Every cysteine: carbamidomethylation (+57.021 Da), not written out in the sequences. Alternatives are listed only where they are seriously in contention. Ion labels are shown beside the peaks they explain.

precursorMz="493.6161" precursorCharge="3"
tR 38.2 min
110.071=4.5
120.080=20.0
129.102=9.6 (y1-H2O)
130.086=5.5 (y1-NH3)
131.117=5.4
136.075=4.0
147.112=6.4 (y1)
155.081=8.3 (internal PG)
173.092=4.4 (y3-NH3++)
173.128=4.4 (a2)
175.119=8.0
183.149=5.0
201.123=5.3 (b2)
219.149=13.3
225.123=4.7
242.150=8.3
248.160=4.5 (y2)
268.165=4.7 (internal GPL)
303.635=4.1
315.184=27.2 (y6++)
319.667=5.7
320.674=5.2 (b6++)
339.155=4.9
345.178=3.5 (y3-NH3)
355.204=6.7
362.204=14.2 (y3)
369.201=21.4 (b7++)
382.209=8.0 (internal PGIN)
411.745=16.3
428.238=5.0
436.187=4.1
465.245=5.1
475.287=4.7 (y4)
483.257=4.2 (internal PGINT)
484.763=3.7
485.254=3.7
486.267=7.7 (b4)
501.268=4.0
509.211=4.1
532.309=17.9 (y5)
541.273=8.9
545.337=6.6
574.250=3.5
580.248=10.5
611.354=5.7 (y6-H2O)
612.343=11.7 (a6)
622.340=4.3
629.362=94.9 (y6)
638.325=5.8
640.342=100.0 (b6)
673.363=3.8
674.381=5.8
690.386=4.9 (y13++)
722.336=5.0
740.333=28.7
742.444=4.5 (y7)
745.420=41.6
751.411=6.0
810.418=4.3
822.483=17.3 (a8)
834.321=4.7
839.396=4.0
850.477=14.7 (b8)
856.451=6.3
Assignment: VTREPGPLPGINTK
Confidence in the match: near certain, 99%
Competing matches: none
Modifications: none
Precursor error: +0.8 ppm
Explained intensity: 59%
Bond coverage: 11 of 13
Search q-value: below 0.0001
Taxon: Pisum sativum
Neutral mass: 1477.826 Da
Order not fixed by the main ion series: R3-E4, P5-G6

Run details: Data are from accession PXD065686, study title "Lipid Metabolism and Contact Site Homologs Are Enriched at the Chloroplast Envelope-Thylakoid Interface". The sample analysed here came from Lathyrus oleraceus. The sample: material: chloroplast membrane fraction; extract: sucrose gradient membrane fraction, in-gel tryptic digest. Digest: trypsin. Note that the instrument was Orbitrap Eclipse.